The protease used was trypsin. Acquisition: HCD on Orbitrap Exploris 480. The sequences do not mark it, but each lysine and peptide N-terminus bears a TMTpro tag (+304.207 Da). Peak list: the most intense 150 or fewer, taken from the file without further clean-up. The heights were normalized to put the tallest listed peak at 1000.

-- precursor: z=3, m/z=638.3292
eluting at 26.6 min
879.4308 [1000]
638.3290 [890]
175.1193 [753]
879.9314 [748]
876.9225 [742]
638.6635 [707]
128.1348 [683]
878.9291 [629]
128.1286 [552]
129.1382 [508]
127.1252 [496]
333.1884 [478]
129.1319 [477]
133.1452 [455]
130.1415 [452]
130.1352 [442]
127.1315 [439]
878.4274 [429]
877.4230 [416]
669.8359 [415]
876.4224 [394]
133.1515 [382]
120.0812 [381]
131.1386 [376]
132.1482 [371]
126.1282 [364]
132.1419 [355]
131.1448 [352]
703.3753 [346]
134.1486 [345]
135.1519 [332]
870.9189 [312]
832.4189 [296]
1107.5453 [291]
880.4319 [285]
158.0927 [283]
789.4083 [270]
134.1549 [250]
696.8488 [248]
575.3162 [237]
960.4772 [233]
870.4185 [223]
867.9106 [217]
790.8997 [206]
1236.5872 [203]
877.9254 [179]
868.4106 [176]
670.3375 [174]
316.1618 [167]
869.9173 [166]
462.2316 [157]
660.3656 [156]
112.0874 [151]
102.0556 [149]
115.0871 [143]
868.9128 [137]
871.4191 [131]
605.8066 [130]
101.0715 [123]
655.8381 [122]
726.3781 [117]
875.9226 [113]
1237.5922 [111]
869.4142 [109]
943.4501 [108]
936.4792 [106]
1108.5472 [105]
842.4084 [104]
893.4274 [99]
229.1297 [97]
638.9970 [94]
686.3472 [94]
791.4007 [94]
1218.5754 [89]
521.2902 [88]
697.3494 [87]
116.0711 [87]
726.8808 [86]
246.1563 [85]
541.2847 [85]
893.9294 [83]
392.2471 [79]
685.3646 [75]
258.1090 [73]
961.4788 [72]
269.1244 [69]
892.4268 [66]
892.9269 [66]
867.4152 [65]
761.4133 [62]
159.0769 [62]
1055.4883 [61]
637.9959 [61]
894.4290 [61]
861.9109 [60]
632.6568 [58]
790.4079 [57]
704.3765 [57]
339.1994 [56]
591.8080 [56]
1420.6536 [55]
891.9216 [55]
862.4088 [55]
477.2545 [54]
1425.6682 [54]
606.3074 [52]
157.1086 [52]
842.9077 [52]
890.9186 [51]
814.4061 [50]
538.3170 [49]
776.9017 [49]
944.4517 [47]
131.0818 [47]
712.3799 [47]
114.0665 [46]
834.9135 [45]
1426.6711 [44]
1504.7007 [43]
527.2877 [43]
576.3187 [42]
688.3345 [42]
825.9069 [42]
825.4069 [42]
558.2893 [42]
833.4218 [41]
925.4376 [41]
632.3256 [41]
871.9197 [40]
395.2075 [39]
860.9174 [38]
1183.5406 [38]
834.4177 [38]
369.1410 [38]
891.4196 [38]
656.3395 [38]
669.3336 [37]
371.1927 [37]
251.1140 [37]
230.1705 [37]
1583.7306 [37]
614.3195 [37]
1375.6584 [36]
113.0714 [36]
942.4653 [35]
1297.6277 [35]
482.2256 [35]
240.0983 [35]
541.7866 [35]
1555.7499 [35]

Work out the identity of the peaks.
m/z 101.0715: imm(Q)
m/z 102.0556: imm(E)
m/z 112.0874: imm(R-NH3)
m/z 120.0812: imm(F)
m/z 126.1282: reporter ion
m/z 127.1252: reporter ion
m/z 127.1315: reporter ion
m/z 128.1286: reporter ion
m/z 128.1348: reporter ion
m/z 129.1319: reporter ion
m/z 129.1382: reporter ion
m/z 130.1352: reporter ion
m/z 130.1415: reporter ion
m/z 131.0818: internal-SA-CO
m/z 131.1386: reporter ion
m/z 131.1448: reporter ion
m/z 132.1419: reporter ion
m/z 132.1482: reporter ion
m/z 133.1452: reporter ion
m/z 133.1515: reporter ion
m/z 134.1486: reporter ion
m/z 134.1549: reporter ion
m/z 135.1519: reporter ion
m/z 157.1086: y1-H2O
m/z 158.0927: y1-NH3
m/z 159.0769: internal-SA
m/z 175.1193: y1
m/z 229.1297: y2-NH3
m/z 240.0983: internal-QE-H2O
m/z 246.1563: y2
m/z 258.1090: internal-QE
m/z 316.1618: y3-NH3
m/z 333.1884: y3
m/z 339.1994: b3++
m/z 371.1927: internal-EQL
m/z 392.2471: b1
m/z 395.2075: b4-NH3++
m/z 462.2316: y4
m/z 477.2545: b5++
m/z 521.2902: b2
m/z 541.2847: b6++
m/z 541.7866: b6++ 13C
m/z 558.2893: y5-NH3
m/z 575.3162: y5
m/z 576.3187: y5 13C
m/z 605.8066: b7++
m/z 606.3074: b7++ 13C
m/z 632.3256: parent-H2O+++
m/z 632.6568: parent-NH3+++
m/z 638.3290: parent+++
m/z 638.6635: parent+++ 13C
m/z 638.9970: parent+++ 13C2
m/z 660.3656: b3-NH3
m/z 669.8359: b8++
m/z 670.3375: b8++ 13C
m/z 685.3646: y6-H2O
m/z 686.3472: y6-NH3
m/z 688.3345: y11-NH3++
m/z 696.8488: y11++
m/z 697.3494: y11++ 13C
m/z 703.3753: y6
m/z 704.3765: y6 13C
m/z 726.3781: b9++
m/z 726.8808: b9++ 13C
m/z 789.4083: b4-NH3
m/z 790.4079: b4-NH3 13C
m/z 790.8997: b10++
m/z 791.4007: b10++ 13C
m/z 814.4061: y7-H2O
m/z 825.4069: b11-H2O++
m/z 825.9069: b11-H2O++ 13C
m/z 832.4189: y7
m/z 833.4218: y7 13C
m/z 834.4177: y7 13C2
m/z 936.4792: b5-NH3
m/z 942.4653: y8-H2O
m/z 943.4501: y8-NH3
m/z 944.4517: y8-NH3 13C
m/z 960.4772: y8
m/z 961.4788: y8 13C
m/z 1107.5453: y9
m/z 1108.5472: y9 13C
m/z 1218.5754: y10-H2O
m/z 1236.5872: y10
m/z 1237.5922: y10 13C
m/z 1375.6584: y11-NH3
m/z 1504.7007: y12-NH3

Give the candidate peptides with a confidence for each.
- SEREFQEQLESAR (99%)